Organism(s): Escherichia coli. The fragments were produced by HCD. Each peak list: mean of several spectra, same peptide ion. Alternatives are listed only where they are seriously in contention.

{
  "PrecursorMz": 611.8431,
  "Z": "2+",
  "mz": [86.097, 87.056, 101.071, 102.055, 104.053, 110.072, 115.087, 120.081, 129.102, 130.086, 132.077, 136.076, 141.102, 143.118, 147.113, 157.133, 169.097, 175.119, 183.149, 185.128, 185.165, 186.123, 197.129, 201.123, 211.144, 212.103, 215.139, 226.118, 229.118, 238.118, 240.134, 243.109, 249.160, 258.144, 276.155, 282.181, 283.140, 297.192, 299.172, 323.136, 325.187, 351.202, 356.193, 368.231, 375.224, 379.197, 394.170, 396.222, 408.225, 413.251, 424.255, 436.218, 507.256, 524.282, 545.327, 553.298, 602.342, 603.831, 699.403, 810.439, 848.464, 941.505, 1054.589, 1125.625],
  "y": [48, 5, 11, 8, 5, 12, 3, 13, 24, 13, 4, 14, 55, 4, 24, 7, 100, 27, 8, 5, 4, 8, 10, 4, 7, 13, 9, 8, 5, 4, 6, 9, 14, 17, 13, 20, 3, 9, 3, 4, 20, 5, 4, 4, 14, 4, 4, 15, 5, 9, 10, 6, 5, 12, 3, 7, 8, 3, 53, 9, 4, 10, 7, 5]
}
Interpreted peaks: 86.097 [L/I immonium] | 87.056 [N immonium] | 101.071 [Q immonium] | 102.055 [E immonium] | 129.102 [y_1-18] | 130.086 [y_1-17] | 141.102 [a_2] | 147.113 [y_1] | 157.133 [internal AL-28] | 169.097 [b_2] | 185.128 [internal AL] | 201.123 [internal VE-28] | 212.103 [internal PGG] | 226.118 [internal QP] | 229.118 [internal VE] | 243.109 [internal NQ] | 258.144 [y_2-18] | 276.155 [y_2] | 282.181 [b_3] | 283.140 [internal QPG] | 299.172 [internal ALN] | 325.187 [internal PGGI] | 356.193 [internal LNQ] | 368.231 [a_4] | 375.224 [y_3] | 379.197 [b_4-17] | 396.222 [b_4] | 424.255 [internal PGGIV] | 507.256 [b_5-17] | 524.282 [b_5] | 545.327 [y_5] | 553.298 [internal PGGIVE] | 699.403 [y_7] | 810.439 [y_8-17] | 848.464 [b_9] | 941.505 [y_9] | 1054.589 [y_10] | 1125.625 [y_11]
Best match: PALNQPGGIVEK, 99%
Modifications: none
Cleavages seen: 9 of 11
Taxon: Escherichia coli
Order taken from the database: P6-G7, G8-I9